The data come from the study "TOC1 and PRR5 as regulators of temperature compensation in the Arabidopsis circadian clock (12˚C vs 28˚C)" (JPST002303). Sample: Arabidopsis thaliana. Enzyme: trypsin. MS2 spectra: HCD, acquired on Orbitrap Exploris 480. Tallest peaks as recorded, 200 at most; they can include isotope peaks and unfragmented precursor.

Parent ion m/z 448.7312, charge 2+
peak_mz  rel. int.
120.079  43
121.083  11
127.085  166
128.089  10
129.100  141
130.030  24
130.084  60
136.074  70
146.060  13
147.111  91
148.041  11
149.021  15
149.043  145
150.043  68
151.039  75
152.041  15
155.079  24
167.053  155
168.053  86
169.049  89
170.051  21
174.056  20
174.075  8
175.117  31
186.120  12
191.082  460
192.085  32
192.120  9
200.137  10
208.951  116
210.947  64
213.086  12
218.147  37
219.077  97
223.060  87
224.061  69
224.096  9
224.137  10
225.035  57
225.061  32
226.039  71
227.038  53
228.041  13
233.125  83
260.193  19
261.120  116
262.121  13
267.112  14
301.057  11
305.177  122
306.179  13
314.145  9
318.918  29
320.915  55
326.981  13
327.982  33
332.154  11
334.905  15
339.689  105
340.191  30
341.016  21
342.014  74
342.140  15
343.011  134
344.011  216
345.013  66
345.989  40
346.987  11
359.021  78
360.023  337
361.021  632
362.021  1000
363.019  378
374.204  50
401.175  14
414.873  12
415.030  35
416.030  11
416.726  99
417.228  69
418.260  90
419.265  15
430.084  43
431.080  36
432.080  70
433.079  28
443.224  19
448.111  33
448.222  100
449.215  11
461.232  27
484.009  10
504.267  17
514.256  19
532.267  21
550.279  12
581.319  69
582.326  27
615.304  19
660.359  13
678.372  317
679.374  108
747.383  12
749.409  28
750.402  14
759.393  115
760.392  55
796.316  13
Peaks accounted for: 147.111 y1 +K, 218.147 y2 +A, 305.177 y3 +S, 418.260 y4 +I, 581.319 y5 +Y, 678.372 y6 +P, 339.689 y6++, 749.409 y7 +A, 219.077 b2 +M[+15.9949]A, 129.100 y1-H2O, 130.084 y1-NH3, 200.137 y2-H2O, 660.359 y6-H2O, 155.079 b2-CH4SO, 615.304 b6-CH4SO, 191.082 a2, 416.726 parent-CH4SO++, 332.154 APY internal, 374.204 PYI internal, 461.232 PYIS internal, 532.267 PYISA internal, 136.074 imm. Y, 192.085 a2 13C, 306.179 y3 13C, 340.191 y6++ 13C, 417.228 parent-CH4SO++ 13C, 419.265 y4 13C, 582.326 y5 13C, 679.374 y6 13C
Top hit: M[+15.9949]APYISAK
Assignment confidence: 0.99
Not ruled out: none found
Modified residues: oxidation on M1
Chemical formula: C40H65N9O12S
Monoisotopic mass: 895.4473 Da
Mass error: +0.6 ppm
Share of listed intensity explained: 28%
Bonds covered: 7 of 7
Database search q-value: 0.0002
Residues whose order the peaks leave open: none